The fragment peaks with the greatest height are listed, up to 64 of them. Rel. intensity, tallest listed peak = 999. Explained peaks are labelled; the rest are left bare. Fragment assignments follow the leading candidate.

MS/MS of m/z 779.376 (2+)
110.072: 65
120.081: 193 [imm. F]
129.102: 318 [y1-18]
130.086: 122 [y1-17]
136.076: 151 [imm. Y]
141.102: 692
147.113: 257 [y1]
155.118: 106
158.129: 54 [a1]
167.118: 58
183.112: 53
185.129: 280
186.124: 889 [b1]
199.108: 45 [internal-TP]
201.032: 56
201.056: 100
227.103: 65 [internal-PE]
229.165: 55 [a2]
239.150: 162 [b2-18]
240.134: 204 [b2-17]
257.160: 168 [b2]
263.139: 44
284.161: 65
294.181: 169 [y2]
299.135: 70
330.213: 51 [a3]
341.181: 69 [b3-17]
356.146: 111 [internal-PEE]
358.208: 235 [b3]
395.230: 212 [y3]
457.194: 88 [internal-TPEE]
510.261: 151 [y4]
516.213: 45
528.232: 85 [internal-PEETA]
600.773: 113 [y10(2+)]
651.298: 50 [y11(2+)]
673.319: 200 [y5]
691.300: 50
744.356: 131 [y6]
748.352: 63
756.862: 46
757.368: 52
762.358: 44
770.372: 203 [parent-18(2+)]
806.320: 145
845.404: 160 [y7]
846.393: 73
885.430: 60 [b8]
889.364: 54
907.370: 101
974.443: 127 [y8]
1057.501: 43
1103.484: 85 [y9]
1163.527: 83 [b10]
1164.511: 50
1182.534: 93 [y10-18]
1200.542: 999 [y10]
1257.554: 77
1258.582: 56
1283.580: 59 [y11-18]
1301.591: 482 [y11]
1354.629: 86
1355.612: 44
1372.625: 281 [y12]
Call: [Carbamidomethyl]-KATPEETAYDTFK
Probability: 90%
Mods: carbamidomethylation on the N-terminus
Share of listed intensity explained: 73%
Bond coverage: 12 of 12
Precursor neutral mass: 1556.737 Da

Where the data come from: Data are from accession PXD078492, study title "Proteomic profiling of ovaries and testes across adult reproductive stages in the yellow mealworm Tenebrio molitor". Material from Tenebrio molitor was analysed. Conditions of this sample: material: ovary; time: 1 days post-eclosion. Peptides were generated by digestion with trypsin. The measurements used Q Exactive HF as the mass spectrometer and HCD for fragmentation.